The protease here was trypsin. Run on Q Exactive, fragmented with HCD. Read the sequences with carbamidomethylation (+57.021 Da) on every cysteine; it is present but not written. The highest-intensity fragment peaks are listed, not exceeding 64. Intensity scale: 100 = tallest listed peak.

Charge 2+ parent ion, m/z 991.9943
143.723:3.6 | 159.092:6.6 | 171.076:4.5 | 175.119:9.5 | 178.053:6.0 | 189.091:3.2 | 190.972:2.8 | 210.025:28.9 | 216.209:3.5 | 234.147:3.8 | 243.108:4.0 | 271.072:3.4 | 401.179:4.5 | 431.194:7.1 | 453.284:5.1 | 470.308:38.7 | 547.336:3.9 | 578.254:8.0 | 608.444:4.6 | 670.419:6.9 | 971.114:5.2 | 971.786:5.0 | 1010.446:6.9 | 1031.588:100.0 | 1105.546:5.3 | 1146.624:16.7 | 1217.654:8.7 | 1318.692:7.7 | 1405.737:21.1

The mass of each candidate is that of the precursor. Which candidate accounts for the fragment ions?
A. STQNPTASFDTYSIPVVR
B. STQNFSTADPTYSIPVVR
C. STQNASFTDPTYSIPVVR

Answer: B
Count of matched b and y ions: 5 for A, 11 for B and 7 for C.

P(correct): 99%
Fragment ions: 175.119 (y1+) | 470.308 (y4+) | 670.419 (y6+) | 1031.588 (y9+) | 1146.624 (y10+) | 1217.654 (y11+) | 1318.692 (y12+) | 1405.737 (y13+) | 189.091 (b2+) | 431.194 (b4+) | 578.254 (b5+) | 453.284 (y4-NH3+) | 171.076 (b2-H2O+) | 243.108 (QN internal)